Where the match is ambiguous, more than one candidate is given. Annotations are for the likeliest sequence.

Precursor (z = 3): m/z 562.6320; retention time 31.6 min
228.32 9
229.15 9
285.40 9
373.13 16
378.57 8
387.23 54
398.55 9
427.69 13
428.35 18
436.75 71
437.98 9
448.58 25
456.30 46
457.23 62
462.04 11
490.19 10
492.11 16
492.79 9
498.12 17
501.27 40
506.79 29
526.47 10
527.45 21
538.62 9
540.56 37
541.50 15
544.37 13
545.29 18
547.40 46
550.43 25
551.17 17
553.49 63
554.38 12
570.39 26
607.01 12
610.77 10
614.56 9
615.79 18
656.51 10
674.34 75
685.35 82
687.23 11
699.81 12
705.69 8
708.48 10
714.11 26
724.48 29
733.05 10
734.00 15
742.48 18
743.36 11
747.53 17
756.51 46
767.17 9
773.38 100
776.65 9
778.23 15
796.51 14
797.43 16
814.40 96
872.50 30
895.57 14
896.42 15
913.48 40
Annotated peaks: {"y4": 456.30, "y5": 570.39, "y6": 685.35, "y7": 814.40, "y8": 913.48, "y8++": 457.23, "y9++": 506.79, "b6": 674.34, "b7": 773.38, "b7++": 387.23, "b8": 872.50, "b8++": 436.75, "b9++": 501.27, "b11++": 615.79, "b13++": 699.81, "b14++": 756.51}
What it could be: {"K[+57.0215]TNSSVVVEDNPAIR": "doubtful", "[+57.0215]-KTNSSVVVEDNPAIR": "doubtful"}
The peaks do not settle the modification site.

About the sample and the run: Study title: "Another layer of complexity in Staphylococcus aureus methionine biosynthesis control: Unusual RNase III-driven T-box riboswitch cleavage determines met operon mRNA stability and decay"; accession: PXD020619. The sample derives from Staphylococcus aureus subsp. aureus str. Newman. Experimental condition: strain: Newman; material: cells; medium: chemically defined medium without methionine; treatment: methionine addition after methionine deprivation; dose: 10 mM methionine; time: 240 min after methionine addition; method: Orbitrap Elite, label-free. For digestion, trypsin was used. Ions fragmented via CID. MS2 resolution: low (0.5 m/z tolerance).